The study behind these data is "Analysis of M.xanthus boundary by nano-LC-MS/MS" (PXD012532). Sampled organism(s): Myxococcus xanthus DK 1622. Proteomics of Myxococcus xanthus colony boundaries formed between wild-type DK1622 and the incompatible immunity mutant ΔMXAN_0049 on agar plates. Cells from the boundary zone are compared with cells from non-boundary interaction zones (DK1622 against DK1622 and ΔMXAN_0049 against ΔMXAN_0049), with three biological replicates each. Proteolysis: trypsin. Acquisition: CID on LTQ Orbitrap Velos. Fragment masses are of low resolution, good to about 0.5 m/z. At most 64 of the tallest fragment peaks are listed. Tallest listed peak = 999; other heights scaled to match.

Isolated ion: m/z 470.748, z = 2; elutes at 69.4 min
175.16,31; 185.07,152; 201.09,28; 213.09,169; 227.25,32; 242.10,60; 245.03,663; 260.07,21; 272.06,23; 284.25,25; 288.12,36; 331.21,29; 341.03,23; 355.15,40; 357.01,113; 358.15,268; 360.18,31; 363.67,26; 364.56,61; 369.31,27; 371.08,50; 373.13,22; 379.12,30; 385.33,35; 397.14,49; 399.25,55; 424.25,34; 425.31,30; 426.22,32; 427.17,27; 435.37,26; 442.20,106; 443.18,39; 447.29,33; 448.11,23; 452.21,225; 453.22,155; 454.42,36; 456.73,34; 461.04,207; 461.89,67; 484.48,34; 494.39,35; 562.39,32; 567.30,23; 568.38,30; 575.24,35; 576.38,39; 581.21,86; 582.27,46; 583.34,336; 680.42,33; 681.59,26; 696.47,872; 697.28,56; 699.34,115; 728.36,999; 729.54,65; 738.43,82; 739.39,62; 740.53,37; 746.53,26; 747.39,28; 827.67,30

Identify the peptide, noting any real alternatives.
LVFSDGFR
How sure: 98%

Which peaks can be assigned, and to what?
175.16 y1
185.07 a2
213.09 b2
360.18 b3
379.12 y3
447.29 b4
581.21 y5
728.36 y6
729.54 y6 isotope
738.43 a7

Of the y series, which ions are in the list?
y1, y3, y5 and y6.

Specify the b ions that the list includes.
b2, b3 and b4.